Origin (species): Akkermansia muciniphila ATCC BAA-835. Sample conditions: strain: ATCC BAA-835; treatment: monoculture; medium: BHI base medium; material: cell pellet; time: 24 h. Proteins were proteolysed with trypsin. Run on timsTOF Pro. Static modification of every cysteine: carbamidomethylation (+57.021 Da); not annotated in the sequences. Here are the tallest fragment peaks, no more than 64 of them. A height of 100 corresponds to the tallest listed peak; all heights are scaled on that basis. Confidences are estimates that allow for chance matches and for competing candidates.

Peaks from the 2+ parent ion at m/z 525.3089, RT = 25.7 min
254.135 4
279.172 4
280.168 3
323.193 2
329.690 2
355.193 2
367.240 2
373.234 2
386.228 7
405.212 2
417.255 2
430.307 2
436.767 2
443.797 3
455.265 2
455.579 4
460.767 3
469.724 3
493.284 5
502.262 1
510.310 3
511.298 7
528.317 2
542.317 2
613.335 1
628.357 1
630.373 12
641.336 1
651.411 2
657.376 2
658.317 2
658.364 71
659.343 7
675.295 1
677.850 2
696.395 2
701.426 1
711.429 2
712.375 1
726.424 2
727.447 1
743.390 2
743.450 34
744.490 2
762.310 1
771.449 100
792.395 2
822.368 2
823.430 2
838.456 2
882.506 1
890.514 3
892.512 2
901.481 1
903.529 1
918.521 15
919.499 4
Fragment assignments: 279.17 y2 | 329.69 b6(2+) | 367.24 b3 | 386.23 b7(2+) | 405.21 internal IGSF | 493.28 b5-18 | 502.26 internal PIGSF | 511.30 b5 | 630.37 a6 | 641.34 b6-17 | 658.36 b6 | 743.45 a7 | 771.45 b7 | 901.48 b8-17 | 918.52 b8
Candidate peptides:
  RPIGSFLFL | 95%
Modified residues: none; Calculated monoisotopic mass: 1048.6070 Da; Precursor mass error: -3.5 ppm; Cleavages seen: 5 of 8; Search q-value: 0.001; Order not shown by the fragments: R1-I3, G4-S5